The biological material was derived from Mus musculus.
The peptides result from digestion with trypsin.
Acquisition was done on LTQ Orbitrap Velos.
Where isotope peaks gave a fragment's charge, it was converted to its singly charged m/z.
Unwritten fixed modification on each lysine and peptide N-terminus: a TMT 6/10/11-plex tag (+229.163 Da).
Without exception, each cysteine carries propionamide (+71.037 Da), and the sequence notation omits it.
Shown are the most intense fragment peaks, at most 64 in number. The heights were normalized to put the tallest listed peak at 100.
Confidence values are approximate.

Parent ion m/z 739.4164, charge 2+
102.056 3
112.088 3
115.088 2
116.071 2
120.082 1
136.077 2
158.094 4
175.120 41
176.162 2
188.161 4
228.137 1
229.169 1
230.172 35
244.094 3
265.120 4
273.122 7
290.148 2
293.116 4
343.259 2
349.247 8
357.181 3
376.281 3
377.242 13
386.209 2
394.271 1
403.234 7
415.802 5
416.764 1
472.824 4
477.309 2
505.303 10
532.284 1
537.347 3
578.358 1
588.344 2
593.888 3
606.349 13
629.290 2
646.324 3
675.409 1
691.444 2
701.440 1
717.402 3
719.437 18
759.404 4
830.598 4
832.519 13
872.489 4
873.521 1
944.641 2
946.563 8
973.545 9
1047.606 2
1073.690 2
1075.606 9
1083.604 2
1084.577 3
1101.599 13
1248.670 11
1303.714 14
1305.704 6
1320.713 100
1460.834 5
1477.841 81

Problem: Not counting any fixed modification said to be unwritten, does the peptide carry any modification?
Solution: None to report.

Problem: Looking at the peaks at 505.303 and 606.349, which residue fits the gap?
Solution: The spacing comes out at 101.046. That corresponds to threonine (T), residue mass 101.048.

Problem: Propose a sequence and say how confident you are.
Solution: FQTLLNELDR
ID confidence: 99%
Not ruled out: none

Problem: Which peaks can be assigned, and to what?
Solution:
102.056  imm E
112.088  imm R-NH3
120.082  imm F
158.094  y1-NH3
175.120  y1
228.137  int LN
230.172  whole tag
244.094  int NE
273.122  y2-NH3
290.148  y2
349.247  a1
357.181  int LNE
377.242  b1
386.209  y3-NH3
403.234  y3
477.309  a2
505.303  b2
532.284  y4
578.358  a3
588.344  b3-H2O
606.349  b3
629.290  y5-NH3
646.324  y5
691.444  a4
719.437  b4
759.404  y6
832.519  b5
872.489  y7
946.563  b6
973.545  y8
1047.606  a7
1075.606  b7
1084.577  y9-NH3
1101.599  y9
1303.714  b9
1477.841  precursor